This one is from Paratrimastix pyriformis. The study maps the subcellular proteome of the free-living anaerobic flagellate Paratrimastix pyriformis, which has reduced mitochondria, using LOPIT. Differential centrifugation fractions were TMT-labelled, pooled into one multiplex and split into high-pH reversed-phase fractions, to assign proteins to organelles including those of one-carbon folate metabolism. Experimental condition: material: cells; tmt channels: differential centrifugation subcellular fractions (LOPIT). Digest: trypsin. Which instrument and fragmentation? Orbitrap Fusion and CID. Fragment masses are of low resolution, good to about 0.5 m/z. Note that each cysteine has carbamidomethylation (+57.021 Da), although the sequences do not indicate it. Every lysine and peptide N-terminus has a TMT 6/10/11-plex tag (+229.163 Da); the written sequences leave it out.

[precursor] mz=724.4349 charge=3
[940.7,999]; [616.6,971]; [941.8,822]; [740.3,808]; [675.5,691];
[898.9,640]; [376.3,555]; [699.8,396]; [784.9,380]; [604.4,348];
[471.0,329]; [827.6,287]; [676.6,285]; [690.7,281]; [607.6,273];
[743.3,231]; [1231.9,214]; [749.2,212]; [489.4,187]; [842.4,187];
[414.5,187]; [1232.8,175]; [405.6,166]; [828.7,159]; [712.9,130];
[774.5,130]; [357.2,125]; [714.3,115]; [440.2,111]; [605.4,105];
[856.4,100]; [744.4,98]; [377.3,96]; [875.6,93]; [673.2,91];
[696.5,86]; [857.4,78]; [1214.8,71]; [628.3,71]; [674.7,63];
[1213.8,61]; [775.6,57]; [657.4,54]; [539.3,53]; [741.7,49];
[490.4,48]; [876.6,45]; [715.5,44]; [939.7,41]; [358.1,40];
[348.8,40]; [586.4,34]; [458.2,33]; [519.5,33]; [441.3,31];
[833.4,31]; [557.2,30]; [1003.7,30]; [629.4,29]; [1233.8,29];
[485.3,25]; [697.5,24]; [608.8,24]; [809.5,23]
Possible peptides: {"LAAAGTIIPMQTVADLK": "near certain, 99%"}
Molecular formula: C92[13C]8H173N21[15N]2O27S
Error: +1.3 ppm
Matched intensity: 77%
Cleavages seen: 11 of 16
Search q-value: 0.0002
Source protein: 60S ribosomal protein L10a (PAPYR_5675, A0ABQ8UKK6)
Protein positions: 79-95
Protein's organism: Paratrimastix pyriformis
Observed mass: 2170.283 Da
Order not fixed by the main ion series: L1-A3, A4-I7
Peak identities:
376.3: y_1
377.3: y_1 M+1
414.5: b_7^2+ or b_2
471.0: b_8^2+
485.3: b_3
489.4: y_2
490.4: y_2 M+1
519.5: b_9^2+
586.4: y_3-H2O
604.4: y_3
605.4: y_3 M+1
607.6: y_9-H2O^2+
616.6: y_9^2+
657.4: y_4-H2O
673.2: y_10^2+
675.5: y_4
676.6: y_4 M+1
690.7: b_12-H2O^2+
696.5: b_6-H2O
697.5: b_6-H2O M+1
699.8: b_12^2+
740.3: b_13-H2O^2+
749.2: b_13^2+
774.5: y_5
784.9: b_14^2+
809.5: b_7-H2O
827.6: b_7
828.7: b_7 M+1
842.4: b_15^2+
875.6: y_6
876.6: y_6 M+1
898.9: b_16^2+
940.7: b_8
1003.7: y_7
1231.9: y_9
1232.8: y_9 M+1